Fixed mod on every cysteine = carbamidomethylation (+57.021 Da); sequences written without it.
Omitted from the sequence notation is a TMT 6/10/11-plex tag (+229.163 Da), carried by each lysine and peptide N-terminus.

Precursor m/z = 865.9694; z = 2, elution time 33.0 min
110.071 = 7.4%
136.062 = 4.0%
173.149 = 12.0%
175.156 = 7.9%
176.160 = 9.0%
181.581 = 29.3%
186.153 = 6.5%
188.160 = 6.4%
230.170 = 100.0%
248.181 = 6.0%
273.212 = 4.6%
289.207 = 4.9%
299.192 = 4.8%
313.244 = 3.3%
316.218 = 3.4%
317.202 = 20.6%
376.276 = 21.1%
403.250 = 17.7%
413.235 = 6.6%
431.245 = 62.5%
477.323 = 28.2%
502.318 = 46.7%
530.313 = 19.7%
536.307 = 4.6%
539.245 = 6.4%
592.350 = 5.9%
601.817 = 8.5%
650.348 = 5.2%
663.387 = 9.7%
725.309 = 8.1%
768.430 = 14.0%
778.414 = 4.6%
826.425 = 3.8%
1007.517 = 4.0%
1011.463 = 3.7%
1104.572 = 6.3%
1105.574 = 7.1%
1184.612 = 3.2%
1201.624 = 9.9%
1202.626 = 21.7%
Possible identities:
* SNVPPTQDADTK	almost certain
Theoretical neutral mass: 1729.9252 Da | Precursor error: -0.6 ppm | Bond coverage: 10 of 11 | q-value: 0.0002 | Residues the ladder does not order: T6-Q7
Identified fragments:
110.071 = 7.4% (?)
136.062 = 4.0% (?)
173.149 = 12.0% (?)
175.156 = 7.9% (?)
176.160 = 9.0% (?)
181.581 = 29.3% (?)
186.153 = 6.5% (?)
188.160 = 6.4% (?)
230.170 = 100.0% (intact tag)
248.181 = 6.0% (?)
273.212 = 4.6% (?)
289.207 = 4.9% (a1)
299.192 = 4.8% (?)
313.244 = 3.3% (?)
316.218 = 3.4% (?)
317.202 = 20.6% (b1)
376.276 = 21.1% (y1)
403.250 = 17.7% (a2)
413.235 = 6.6% (b2-H2O)
431.245 = 62.5% (b2)
477.323 = 28.2% (y2)
502.318 = 46.7% (a3)
530.313 = 19.7% (b3)
536.307 = 4.6% (?)
539.245 = 6.4% (PPTQD internal)
592.350 = 5.9% (y3)
601.817 = 8.5% (?)
650.348 = 5.2% (?)
663.387 = 9.7% (y4)
725.309 = 8.1% (?)
768.430 = 14.0% (?)
778.414 = 4.6% (y5)
826.425 = 3.8% (?)
1007.517 = 4.0% (y7)
1011.463 = 3.7% (?)
1104.572 = 6.3% (y8)
1105.574 = 7.1% (y8 isotope)
1184.612 = 3.2% (?)
1201.624 = 9.9% (y9)
1202.626 = 21.7% (?)

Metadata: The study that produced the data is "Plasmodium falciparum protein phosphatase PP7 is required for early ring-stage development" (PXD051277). The sample was taken from Plasmodium falciparum 3D7. Protease used: trypsin. Recorded with HCD fragmentation (instrument: Orbitrap Eclipse).